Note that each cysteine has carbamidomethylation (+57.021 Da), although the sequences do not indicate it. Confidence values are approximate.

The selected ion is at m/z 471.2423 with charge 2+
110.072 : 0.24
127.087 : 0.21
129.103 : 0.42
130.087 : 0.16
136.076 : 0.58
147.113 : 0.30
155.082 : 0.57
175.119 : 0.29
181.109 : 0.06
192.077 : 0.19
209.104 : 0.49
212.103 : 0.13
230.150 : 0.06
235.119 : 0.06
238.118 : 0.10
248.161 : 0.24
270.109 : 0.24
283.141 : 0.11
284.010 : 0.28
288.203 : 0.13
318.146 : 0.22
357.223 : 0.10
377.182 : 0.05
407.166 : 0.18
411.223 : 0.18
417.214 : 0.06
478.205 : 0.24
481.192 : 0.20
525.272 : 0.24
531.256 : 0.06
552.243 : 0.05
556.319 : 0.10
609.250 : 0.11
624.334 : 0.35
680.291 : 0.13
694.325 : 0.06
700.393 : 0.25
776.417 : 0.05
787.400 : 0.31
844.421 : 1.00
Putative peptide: PGYVNYTK
How sure: confident, 99%
Mods: none; Theoretical neutral mass: 940.4654 Da; Error: +4.9 ppm; Intensity explained: 58%; Bond coverage: 7 of 7; Species: Homo sapiens; Measured neutral mass: 940.470 Da; Residues the ladder does not order: none
Marked peaks:
110.072 : 0.24 = ?
127.087 : 0.21 = a2
129.103 : 0.42 = y1-H2O
130.087 : 0.16 = y1-NH3
136.076 : 0.58 = Y immonium
147.113 : 0.30 = y1
155.082 : 0.57 = b2
175.119 : 0.29 = ?
181.109 : 0.06 = ?
192.077 : 0.19 = ?
209.104 : 0.49 = ?
212.103 : 0.13 = ?
230.150 : 0.06 = y2-H2O
235.119 : 0.06 = ?
238.118 : 0.10 = ?
248.161 : 0.24 = y2
270.109 : 0.24 = ?
283.141 : 0.11 = ?
284.010 : 0.28 = ?
288.203 : 0.13 = ?
318.146 : 0.22 = b3
357.223 : 0.10 = ?
377.182 : 0.05 = int YVN
407.166 : 0.18 = ?
411.223 : 0.18 = y3
417.214 : 0.06 = b4
478.205 : 0.24 = ?
481.192 : 0.20 = ?
525.272 : 0.24 = y4
531.256 : 0.06 = b5
552.243 : 0.05 = ?
556.319 : 0.10 = ?
609.250 : 0.11 = ?
624.334 : 0.35 = y5
680.291 : 0.13 = ?
694.325 : 0.06 = b6
700.393 : 0.25 = ?
776.417 : 0.05 = ?
787.400 : 0.31 = y6
844.421 : 1.00 = y7

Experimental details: Origin (species): Homo sapiens. The fragments were produced by HCD.